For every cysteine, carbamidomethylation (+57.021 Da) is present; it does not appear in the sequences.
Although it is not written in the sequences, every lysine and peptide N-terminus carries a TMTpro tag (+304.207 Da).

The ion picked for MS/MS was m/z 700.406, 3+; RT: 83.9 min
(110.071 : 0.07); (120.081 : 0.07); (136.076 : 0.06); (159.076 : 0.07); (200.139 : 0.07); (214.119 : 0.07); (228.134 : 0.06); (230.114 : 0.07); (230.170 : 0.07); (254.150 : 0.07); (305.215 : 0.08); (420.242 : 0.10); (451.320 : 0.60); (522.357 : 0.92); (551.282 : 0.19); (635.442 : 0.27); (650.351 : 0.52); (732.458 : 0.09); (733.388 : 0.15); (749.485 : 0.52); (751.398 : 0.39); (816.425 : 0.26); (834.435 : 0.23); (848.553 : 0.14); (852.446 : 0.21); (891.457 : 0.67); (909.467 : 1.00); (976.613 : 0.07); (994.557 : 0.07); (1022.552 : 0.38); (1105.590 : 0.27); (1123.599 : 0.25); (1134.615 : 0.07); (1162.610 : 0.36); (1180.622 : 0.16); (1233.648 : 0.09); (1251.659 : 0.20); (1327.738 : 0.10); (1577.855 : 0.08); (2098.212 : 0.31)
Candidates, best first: {"DMVTTGLTGAVNLAK": "99%"}
Modifications: only the fixed ones; Formula: C79[13C]14H161N19[15N]4O28S; Theoretical neutral mass: 2098.1953 Da; Intensity explained: 89%; Cleavages seen: 14 of 14; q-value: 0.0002; Protein: Perilipin 4 (Plin4, M0R7S5); Organism: Rattus norvegicus; Observed mass: 2098.196 Da; Residues the ladder does not order: none
Annotated peaks: y1 +K (451.320), y2 +A (522.357), y3 +L (635.442), y4 +N (749.485), y5 +V (848.553), y7 +GA (976.613), b1 +D (420.242), b2 +M (551.282), b3 +V (650.351), b4 +T (751.398), b5 +T (852.446), b6 +G (909.467), b7 +L (1022.552), b8 +T (1123.599), b9 +G (1180.622), b10 +A (1251.659), b13 +VNL (1577.855), y4-NH3 (732.458), b4-H2O (733.388), b5-H2O (834.435), b6-H2O (891.457), b8-H2O (1105.590), b9-H2O (1162.610), b10-H2O (1233.648), a7 (994.557), internal TG (159.076), internal NL-CO (200.139), internal VN (214.119), internal NL (228.134), internal TGA (230.114), tag ion (305.215)

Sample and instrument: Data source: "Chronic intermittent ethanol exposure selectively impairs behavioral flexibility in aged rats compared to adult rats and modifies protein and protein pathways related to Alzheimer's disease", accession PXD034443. Sample species: Rattus norvegicus. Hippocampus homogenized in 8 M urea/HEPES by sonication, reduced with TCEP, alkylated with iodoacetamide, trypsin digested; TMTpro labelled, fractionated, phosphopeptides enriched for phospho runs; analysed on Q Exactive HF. Recorded for this sample: material: hippocampus; time: young adult (8 weeks old at start); tmt mix: ethanol gavage and water gavage rats; fraction: 11. Proteolytic enzyme: trypsin. These spectra were measured on Q Exactive HF.